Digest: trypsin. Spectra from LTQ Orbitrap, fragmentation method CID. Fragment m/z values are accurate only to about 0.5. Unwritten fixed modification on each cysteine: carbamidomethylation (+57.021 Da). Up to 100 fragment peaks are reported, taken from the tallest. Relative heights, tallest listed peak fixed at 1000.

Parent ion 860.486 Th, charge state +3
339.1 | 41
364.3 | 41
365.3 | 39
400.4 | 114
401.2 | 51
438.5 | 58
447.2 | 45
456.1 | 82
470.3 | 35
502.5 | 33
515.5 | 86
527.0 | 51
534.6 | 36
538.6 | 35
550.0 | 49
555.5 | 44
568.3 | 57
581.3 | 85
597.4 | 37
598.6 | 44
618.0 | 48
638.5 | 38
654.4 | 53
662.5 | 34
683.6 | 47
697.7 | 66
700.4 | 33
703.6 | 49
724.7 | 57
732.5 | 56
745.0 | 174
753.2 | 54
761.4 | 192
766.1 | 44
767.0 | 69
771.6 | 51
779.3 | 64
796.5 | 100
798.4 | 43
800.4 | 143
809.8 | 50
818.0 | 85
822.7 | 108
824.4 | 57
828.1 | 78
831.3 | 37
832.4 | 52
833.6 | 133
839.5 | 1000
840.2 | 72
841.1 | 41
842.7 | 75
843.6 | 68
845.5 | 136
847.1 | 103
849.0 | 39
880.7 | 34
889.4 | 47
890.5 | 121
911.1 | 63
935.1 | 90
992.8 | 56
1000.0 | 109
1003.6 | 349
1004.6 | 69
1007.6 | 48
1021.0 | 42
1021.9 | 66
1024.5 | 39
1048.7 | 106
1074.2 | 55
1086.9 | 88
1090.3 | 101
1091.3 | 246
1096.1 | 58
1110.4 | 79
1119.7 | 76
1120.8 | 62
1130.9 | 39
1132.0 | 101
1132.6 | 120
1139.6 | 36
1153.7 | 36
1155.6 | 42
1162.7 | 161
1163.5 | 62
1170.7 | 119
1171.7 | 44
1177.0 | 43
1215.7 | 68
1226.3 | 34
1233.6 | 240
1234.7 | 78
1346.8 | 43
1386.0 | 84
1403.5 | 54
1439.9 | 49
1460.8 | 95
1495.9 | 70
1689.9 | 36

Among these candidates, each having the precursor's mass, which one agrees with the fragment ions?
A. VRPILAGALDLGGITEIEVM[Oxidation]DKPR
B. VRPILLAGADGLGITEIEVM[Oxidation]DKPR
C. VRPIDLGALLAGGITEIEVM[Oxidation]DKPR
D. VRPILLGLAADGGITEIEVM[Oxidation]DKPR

It's C: VRPIDLGALLAGGITEIEVM[Oxidation]DKPR. For the b and y ions, the match counts are 19 for A, 18 for B, 25 for C and 21 for D.

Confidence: fairly high
Fragment ions: 400.4 y3, 515.5 y4, 581.3 b5, 662.5 y5, 761.4 y6, 822.7 b8 or y15²⁺, 845.5 b17²⁺, 890.5 y7, 1000.0 y19²⁺, 1003.6 y8, 1004.6 y8 13C, 1048.7 b10, 1119.7 b11, 1120.8 b11 13C, 1132.6 y9, 1162.7 y22²⁺, 1177.0 b12, 1233.6 y10, 1234.7 y10 13C, 1460.8 y13, 1689.9 b17